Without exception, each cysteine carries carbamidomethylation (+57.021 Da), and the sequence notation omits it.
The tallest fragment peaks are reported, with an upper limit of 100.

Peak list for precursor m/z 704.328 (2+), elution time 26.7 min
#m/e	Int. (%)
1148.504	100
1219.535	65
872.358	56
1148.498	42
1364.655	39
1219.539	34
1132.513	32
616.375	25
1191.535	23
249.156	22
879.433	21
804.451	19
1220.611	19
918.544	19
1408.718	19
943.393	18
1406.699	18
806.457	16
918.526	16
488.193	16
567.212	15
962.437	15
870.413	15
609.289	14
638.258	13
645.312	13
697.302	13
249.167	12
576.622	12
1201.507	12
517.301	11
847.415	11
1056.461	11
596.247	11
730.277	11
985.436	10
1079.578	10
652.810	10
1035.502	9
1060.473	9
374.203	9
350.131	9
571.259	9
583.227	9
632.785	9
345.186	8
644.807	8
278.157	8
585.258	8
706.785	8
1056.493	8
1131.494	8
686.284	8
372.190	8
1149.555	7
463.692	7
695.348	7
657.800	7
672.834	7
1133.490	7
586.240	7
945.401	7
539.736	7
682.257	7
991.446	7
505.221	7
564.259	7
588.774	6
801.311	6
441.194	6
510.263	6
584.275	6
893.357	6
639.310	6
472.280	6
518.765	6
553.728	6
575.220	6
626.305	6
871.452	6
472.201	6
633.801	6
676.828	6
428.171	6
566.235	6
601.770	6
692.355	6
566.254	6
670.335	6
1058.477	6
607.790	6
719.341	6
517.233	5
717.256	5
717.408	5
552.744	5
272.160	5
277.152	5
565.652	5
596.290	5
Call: YLAAYHQDADALG
Est. probability: 99%
Also possible: none close
Formula: C63H90N16O21
Calculated mass: 1406.6466 Da
Matched intensity: 18%
Bond coverage: 8 of 12
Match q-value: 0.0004
From protein: Cysteine--tRNA ligase (cysS, B8GZS3)
Protein positions: 95-107
Species: Caulobacter vibrioides
Neutral mass: 1406.641 Da
Termini: one end was not made by the enzyme
Residues the ladder does not order: Y1-L2, A4-H6, L12-G13
Peaks accounted for: a2 249.156, b2 277.152, b9²⁺ 517.233, b10-NH3²⁺ 566.235, y11²⁺ 566.254, b11-NH3²⁺ 601.770, b12-H2O²⁺ 657.800, b6 719.341, b7 847.415, b8-NH3 945.401, b8 962.437, y10 1060.473, y11 1131.494, b10 1148.498, a11 1191.535, b11-H2O 1201.507, b11 1219.539

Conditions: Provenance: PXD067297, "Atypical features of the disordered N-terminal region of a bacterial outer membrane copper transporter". The sample was obtained from Caulobacter vibrioides NA1000. Recorded for this sample: strain: NA1000; medium: PYE. For digestion, trypsin was used. Acquisition was done on timsTOF Pro.